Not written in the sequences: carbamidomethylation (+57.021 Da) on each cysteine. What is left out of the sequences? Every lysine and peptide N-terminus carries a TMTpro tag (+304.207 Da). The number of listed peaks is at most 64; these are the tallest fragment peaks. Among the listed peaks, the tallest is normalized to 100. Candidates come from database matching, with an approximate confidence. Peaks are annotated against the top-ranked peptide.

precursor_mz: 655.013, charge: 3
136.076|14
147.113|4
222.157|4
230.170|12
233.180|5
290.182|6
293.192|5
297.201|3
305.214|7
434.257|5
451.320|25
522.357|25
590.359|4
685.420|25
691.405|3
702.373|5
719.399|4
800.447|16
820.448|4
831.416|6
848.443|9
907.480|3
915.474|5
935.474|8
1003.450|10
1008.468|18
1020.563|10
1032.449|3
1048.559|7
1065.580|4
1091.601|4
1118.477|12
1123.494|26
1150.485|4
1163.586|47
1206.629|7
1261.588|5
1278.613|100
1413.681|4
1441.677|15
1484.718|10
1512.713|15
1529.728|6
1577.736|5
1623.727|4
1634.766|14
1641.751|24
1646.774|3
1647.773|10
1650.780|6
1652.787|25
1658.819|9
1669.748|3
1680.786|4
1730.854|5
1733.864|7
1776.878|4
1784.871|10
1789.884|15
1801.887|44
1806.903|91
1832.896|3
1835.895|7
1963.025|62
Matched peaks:
* 451.320 = y1 +K
* 522.357 = y2 +A
* 685.420 = y3 +Y
* 800.447 = y4 +D
* 915.474 = y5 +D
* 434.257 = b1 +E
* 590.359 = b2 +R
* 719.399 = b3 +E
* 848.443 = b4 +E
* 935.474 = b5 +S
* 1048.559 = b6 +L
* 1163.586 = b7 +D
* 1278.613 = b8 +D
* 1441.677 = b9 +Y
* 1512.713 = b10 +A
* 702.373 = b3-NH3
* 831.416 = b4-NH3
* 1261.588 = b8-NH3
* 691.405 = a3
* 820.448 = a4
* 907.480 = a5
* 1020.563 = a6
* 1413.681 = a9
* 1484.718 = a10
* 1963.025 = precursor
* 136.076 = immonium Y
* 305.214 = intact tag
Top candidate: EREESLDDYAK (prob. 99%)
PTMs: only the fixed ones | Cleavages seen: 10 of 10 | Protein: Carnitine O-palmitoyltransferase 1, muscle isoform (CPT1B, A0A9F2REA5) | Protein positions: 431-441 | Precursor neutral mass: 1962.017 Da | Order not shown by the fragments: none

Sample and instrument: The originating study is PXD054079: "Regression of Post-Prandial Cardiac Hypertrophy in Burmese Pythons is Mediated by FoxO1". The sample was obtained from Python bivittatus. The sample: material: heart ventricle tissue; mixed: pooled feeding timepoints (TMT multiplex). The peptides result from digestion with trypsin. Instrument | Q Exactive HF-X. The peak lists were processed by MaxQuant, which moves fragments of known charge to their 1+ m/z.